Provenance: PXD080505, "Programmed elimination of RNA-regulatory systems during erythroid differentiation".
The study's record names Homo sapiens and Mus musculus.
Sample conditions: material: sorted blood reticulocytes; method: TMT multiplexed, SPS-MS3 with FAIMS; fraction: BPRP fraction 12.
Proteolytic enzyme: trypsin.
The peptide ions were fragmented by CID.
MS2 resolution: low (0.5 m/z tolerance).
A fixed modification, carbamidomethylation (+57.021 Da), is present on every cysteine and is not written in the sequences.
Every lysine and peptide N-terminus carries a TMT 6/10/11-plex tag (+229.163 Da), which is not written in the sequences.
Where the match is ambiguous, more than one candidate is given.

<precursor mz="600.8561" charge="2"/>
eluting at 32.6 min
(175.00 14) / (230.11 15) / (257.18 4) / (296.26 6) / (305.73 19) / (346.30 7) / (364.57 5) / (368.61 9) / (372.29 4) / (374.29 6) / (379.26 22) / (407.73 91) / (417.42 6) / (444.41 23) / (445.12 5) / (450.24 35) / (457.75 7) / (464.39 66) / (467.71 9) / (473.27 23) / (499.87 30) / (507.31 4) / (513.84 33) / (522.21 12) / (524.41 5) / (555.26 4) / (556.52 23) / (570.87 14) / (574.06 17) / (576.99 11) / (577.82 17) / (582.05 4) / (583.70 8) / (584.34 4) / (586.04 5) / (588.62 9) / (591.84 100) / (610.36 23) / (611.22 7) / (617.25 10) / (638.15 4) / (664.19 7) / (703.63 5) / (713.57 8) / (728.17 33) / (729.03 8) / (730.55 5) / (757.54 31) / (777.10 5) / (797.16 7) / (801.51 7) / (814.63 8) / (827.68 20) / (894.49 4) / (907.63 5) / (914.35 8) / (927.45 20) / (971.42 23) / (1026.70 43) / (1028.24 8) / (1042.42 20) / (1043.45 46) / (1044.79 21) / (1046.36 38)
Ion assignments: y1 (175.00), y2-NH3 (257.18), y5^2 (296.26), b4^2 (305.73), a2 (346.30), b2 (374.29), b5^2 (379.26), b6^2 (407.73), y4 (444.41), b7^2 (464.39), b3 (473.27), b8^2 (513.84), precursor-H2O^2 (591.84), b4 (610.36), b4 iso1 (611.22), y6 (728.17), y6 iso1 (729.03), b5 (757.54), b6 (814.63), y7 (827.68), b7 (927.45), b8 (1026.70)
Best hit: GSVHFGLVR
Confidence: 99%
PTMs: only the fixed ones | Formula: C52[13C]4H90N15[15N]O13 | Monoisotopic mass: 1199.6978 Da | Mass error: -0.1 ppm | Cleavages seen: 7 of 8 | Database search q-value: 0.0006 | Observed mass: 1199.698 Da